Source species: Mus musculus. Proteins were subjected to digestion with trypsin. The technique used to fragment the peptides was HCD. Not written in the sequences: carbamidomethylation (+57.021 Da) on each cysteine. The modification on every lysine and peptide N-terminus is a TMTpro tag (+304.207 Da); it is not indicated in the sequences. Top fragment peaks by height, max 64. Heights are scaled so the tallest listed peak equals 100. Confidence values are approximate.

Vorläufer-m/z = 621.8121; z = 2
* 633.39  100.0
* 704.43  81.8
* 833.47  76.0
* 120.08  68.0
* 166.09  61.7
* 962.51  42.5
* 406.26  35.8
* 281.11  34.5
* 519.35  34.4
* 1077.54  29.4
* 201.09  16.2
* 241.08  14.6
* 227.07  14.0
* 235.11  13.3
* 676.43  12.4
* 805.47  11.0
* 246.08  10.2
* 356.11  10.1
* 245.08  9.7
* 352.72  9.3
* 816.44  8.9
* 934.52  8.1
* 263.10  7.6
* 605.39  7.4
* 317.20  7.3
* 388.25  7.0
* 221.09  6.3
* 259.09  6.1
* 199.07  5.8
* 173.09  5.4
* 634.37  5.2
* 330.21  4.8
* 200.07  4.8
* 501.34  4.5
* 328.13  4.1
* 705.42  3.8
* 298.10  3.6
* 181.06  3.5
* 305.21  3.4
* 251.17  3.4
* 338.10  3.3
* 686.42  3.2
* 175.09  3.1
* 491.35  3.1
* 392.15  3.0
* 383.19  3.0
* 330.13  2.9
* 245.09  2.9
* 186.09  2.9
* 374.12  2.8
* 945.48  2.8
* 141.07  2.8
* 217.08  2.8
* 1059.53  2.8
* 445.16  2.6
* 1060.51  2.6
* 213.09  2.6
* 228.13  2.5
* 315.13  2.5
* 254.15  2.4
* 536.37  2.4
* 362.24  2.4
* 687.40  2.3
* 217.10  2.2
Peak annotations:
  633.39 b3
  704.43 b4
  833.47 b5
  120.08 F immonium
  166.09 y1
  962.51 b6
  406.26 b1
  281.11 y2
  519.35 b2
  1077.54 b7
  201.09 internal AE
  241.08 internal EE-18
  227.07 internal ED-18
  676.43 a4
  805.47 a5
  356.11 internal EED-18
  245.08 internal ED
  816.44 b5-17
  934.52 a6
  263.10 y2-18
  605.39 a3
  259.09 internal EE
  173.09 internal AE-28
  501.34 b2-18
  305.21 whole tag
  686.42 b4-18
  491.35 a2
  392.15 y3-18
  330.13 internal AEE
  186.09 internal NA
  374.12 internal EED
  945.48 b6-17
  217.08 internal ED-28
  1059.53 b7-18
  445.16 internal AEED
  1060.51 b7-17
  228.13 internal LN
  315.13 internal NAE
  687.40 b4-17
Matches: {"TLNAEEDF": "near certain"}
Precursor error: -0.3 ppm
Intensity explained: 86%
Backbone bonds with an ion: 7 of 7
Taxon: Mus musculus
Stretches of unproven order: none